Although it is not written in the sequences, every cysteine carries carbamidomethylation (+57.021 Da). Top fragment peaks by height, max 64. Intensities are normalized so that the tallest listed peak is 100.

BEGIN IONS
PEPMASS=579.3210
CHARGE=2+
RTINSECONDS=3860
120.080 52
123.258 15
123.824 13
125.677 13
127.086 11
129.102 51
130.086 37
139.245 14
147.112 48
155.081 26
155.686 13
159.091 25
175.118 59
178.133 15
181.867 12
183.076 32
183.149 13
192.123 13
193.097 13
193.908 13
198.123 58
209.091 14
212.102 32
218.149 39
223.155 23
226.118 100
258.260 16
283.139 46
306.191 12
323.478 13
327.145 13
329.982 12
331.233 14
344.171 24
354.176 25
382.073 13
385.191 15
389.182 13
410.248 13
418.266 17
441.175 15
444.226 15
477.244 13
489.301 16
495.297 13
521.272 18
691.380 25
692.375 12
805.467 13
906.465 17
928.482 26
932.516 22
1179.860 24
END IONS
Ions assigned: 147.112: y1; 218.149: y2; 331.233: y3; 418.266: y4; 489.301: y5; 691.380: y7; 932.516: y10; 226.118: b2; 283.139: b3; 354.176: b4; 129.102: y1-H2O; 130.086: y1-NH3; 209.091: b2-NH3; 521.272: b6-NH3; 198.123: a2
Best match: [Delta:H(2)C(2)]-AQGAIAMASIAK
Reliability: 85%
Mods: an acetaldehyde adduct on the N-terminus
Mass error: +0.0 ppm
Matched intensity: 43%
Bond coverage: 9 of 11
Order not fixed by the main ion series: A1-Q2, A6-M7

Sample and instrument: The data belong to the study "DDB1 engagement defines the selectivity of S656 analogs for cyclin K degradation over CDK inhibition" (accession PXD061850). Species sampled: Homo sapiens. The study characterises S656, a molecular glue degrader that drives CRL4-dependent degradation of cyclin K, found in a phenotypic screen of primary acute myeloid leukemia specimens. Whole-proteome mass spectrometry compared OCI-AML5 cells treated for 5 hours with 8 µM S656 or DMSO vehicle in biological triplicate. Experimental condition: strain: OCI-AML5; material: cells. Digestion enzyme: trypsin. Acquisition details: instrument Q Exactive HF, fragmentation HCD.